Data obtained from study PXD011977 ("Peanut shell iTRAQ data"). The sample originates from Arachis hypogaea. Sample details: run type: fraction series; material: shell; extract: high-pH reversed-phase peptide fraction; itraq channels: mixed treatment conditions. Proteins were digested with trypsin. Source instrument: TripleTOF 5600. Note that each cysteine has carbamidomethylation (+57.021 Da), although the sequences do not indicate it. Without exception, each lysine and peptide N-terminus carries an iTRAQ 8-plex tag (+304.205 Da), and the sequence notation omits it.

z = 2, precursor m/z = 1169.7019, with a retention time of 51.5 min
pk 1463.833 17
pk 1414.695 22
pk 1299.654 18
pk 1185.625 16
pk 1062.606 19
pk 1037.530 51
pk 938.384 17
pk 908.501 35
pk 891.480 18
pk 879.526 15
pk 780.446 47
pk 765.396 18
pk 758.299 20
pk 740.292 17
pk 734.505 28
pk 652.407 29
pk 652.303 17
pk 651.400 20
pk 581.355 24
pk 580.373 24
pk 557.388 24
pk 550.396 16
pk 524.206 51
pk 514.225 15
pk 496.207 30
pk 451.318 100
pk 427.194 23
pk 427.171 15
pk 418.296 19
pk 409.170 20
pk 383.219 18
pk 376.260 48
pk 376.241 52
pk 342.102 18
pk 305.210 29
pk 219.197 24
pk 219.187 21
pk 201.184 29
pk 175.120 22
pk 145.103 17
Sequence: APEYLALNESVIALVK (confidence 0.90)
Mods: only the fixed ones
Elemental formula: C94[13C]14H180N24[15N]2O30
Calculated mass: 2337.3769 Da
Error: +5.3 ppm
Share of listed intensity explained: 20%
Bond coverage: 5 of 15
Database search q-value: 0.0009
Measured neutral mass: 2337.389 Da
Interpreted peaks:
451.318	y1
550.396	y2
734.505	y4
765.396	b4
1062.606	b7
305.210	tag ion